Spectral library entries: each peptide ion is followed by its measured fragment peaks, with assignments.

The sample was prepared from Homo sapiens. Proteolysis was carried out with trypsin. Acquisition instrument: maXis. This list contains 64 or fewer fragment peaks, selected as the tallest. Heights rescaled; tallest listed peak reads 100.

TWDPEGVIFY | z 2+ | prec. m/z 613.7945
279.086 12
299.181 13
301.152 13
326.174 33
329.150 20 y2
353.194 28
355.261 13
376.147 15
395.169 21
401.222 13
403.168 11 b3
442.230 40 y3
452.252 16
455.198 13
466.202 12
472.200 14
484.251 14
494.264 21
496.276 19
513.303 15
514.743 14
523.228 20
524.233 37
540.258 13
543.292 20
549.319 49
571.274 20
576.292 43
594.297 30
598.325 22 y5
605.284 19 precursor-NH3++
622.296 47
629.268 11 b5
633.341 19
636.311 25
639.332 20
644.332 12
658.305 26
669.359 21
678.349 21
686.287 38 b6
687.279 14
735.382 34
752.404 14
778.421 13
785.345 61 b7
858.377 16
870.467 19
877.445 44
880.431 14 b8-H2O
895.374 21
898.448 14 b8
900.471 13
917.449 21
920.423 13
934.460 61
937.463 16
964.471 18
970.480 19
1014.426 24
1017.486 12
1036.525 22
1063.524 40
1064.506 100
Chance of being right: 0.90

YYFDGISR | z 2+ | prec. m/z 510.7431
241.177 4
259.142 3
299.143 11 a2
327.140 9 b2
371.181 4
375.234 4 y3
387.273 7
407.157 4
418.201 3
432.259 15 y4
442.273 4
449.214 3
453.227 3
462.233 4
474.191 4
480.343 4
480.769 4
498.255 3
502.243 5
502.367 9
512.768 6
514.310 3
524.252 5
525.782 3
534.264 4
547.282 17 y5
571.394 6
572.397 20
595.315 3
603.701 3
609.356 3
616.304 3
635.341 6
638.340 3
640.409 4
643.420 4
652.374 5
655.309 4
670.394 6
674.363 6
676.390 5
686.425 56
689.277 3
694.354 100 y6
748.405 6
758.382 4
776.422 5
781.461 4
795.426 5
797.467 6
798.469 25
801.476 7
811.504 3
815.488 18
827.491 8
831.475 3
857.408 13 y7
861.482 3
899.448 5
919.566 8
984.530 29
1021.586 18
1106.447 6
1150.630 6
Chance of being right: 0.99

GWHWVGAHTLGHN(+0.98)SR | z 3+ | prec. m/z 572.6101
262.152 19 y2
324.147 9 internal WH
377.179 28 y3
381.167 27 b3
395.193 9
420.219 7
423.210 8
461.728 9 y8++
466.724 7
475.569 8
477.240 10
479.909 9
490.208 9
514.229 12 y4
546.575 8
559.288 13
567.271 11
567.950 9
576.939 9
585.297 9
625.830 10
626.194 7
627.264 7
628.809 9
632.310 10
643.289 9
649.573 7
668.328 38 y12++
671.311 10
678.788 9
684.350 20 y6
685.335 12
689.342 8
692.345 10
704.378 12
723.333 10 b6
736.859 11 y13++
744.862 22
767.376 7 y7-H2O
785.393 29 y7
794.379 32 b7
795.392 9
903.431 18
923.460 33
993.496 6 y9
1015.486 33
1032.485 42 b9
1050.504 46 y10
1149.582 36 y11
1202.614 16
1240.586 18
1302.616 13
1311.669 10
1317.667 18 y12-H2O
1336.690 15
1341.616 9
1349.720 16
1454.710 86 y13-H2O
1472.710 100 y13
1473.733 24
1477.710 17
1696.793 38
1713.928 19
1715.811 95 precursor
Chance of being right: 0.99